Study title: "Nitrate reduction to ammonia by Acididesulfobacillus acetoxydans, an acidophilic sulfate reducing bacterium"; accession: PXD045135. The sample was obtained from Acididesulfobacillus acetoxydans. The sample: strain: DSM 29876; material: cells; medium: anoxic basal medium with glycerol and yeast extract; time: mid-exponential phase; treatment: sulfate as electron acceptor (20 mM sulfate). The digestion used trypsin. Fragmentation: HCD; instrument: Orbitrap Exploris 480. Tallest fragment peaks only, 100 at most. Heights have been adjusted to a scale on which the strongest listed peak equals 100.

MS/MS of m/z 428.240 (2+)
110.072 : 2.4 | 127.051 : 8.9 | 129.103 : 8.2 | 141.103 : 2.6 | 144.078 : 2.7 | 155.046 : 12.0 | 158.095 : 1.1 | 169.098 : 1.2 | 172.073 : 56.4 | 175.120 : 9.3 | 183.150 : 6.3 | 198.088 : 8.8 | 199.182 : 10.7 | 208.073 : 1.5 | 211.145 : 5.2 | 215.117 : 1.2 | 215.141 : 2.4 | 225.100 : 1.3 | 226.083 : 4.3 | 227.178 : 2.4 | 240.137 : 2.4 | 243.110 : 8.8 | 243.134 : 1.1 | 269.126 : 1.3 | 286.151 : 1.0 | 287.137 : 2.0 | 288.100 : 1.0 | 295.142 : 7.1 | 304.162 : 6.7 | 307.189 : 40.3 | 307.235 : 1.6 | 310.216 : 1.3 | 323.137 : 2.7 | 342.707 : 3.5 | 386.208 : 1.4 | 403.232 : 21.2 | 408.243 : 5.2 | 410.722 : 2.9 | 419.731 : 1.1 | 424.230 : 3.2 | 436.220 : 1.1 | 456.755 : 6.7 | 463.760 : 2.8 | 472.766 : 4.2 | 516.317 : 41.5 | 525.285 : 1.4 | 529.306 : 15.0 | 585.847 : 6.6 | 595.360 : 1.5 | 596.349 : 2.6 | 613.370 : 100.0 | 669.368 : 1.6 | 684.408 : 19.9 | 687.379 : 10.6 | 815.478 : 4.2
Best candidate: GNAPLVER (firm)
PTMs: none; Elemental formula: C36H62N12O12; Monoisotopic mass: 854.4610 Da; Explained intensity: 74%; Backbone bonds with an ion: 6 of 7; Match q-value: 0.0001; Protein: 3-keto-5-aminohexanoate cleavage enzyme (DEACI_2076, A0A8S0X569); Protein positions: 240-247; Order taken from the database: G1-N2
Peak identities:
141.103	internal AP-CO
144.078	a2
155.046	b2-NH3
158.095	y1-NH3
169.098	internal AP
172.073	b2
175.120	y1
183.150	internal PL-CO
211.145	internal PL
215.117	a3
225.100	b3-H2O
226.083	b3-NH3
243.110	b3
286.151	y2-H2O
287.137	y2-NH3
304.162	y2
307.189	y5++
310.216	internal PLV
323.137	b4-NH3
342.707	y6++
386.208	y3-NH3
403.232	y3
419.731	prec-NH3++
436.220	b5-NH3
516.317	y4
595.360	y5-H2O
596.349	y5-NH3
613.370	y5
684.408	y6